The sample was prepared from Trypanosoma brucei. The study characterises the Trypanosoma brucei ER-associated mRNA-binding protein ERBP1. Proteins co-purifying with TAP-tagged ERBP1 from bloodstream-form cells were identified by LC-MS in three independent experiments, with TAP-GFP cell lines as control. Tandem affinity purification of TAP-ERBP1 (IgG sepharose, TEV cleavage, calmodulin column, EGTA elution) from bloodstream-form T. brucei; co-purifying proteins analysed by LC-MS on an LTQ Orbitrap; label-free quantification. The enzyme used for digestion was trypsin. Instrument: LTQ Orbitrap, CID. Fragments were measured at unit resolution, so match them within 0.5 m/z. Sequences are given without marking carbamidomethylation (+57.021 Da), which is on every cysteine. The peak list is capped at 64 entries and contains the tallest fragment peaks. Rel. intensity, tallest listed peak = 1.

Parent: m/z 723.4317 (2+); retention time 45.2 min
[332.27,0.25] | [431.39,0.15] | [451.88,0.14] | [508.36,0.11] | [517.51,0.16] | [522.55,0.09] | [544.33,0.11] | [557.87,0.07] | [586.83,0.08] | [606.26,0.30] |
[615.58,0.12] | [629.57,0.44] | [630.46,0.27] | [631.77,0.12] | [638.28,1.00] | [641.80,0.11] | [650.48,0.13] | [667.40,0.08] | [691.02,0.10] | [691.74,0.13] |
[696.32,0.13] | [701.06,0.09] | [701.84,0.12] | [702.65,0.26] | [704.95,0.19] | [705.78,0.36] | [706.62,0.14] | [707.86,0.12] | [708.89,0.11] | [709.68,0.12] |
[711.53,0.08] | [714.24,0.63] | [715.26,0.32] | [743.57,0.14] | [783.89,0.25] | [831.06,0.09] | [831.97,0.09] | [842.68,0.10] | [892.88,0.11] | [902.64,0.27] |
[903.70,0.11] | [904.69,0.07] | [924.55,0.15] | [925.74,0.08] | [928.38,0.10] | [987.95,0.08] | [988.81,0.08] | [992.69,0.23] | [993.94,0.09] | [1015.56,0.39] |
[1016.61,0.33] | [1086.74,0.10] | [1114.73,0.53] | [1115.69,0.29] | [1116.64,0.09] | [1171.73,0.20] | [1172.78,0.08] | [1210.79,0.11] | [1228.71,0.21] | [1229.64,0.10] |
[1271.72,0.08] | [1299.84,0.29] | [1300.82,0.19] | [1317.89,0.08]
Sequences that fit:
- GNPPRPLVAIVGGAK (prob. 99%)
Monoisotopic mass: 1444.8514 Da; Precursor error: -1.8 ppm; Matched intensity: 42%; Observed mass: 1444.849 Da; Residues whose order the peaks leave open: G1-N2, P3-R5, P6-V8
Fragment ions:
- 332.27: y4+
- 431.39: y5+
- 522.55: b5+
- 544.33: y6+
- 557.87: b11++
- 586.83: b12++
- 615.58: y7+
- 638.28: y13++
- 902.64: b9+
- 903.70: b9+ 13C
- 924.55: y10+
- 925.74: y10+ 13C
- 1015.56: b10+
- 1114.73: b11+
- 1115.69: b11+ 13C
- 1171.73: b12+
- 1172.78: b12+ 13C
- 1210.79: b13-H2O+
- 1228.71: b13+
- 1229.64: b13+ 13C
- 1271.72: a14+
- 1299.84: b14+
- 1300.82: b14+ 13C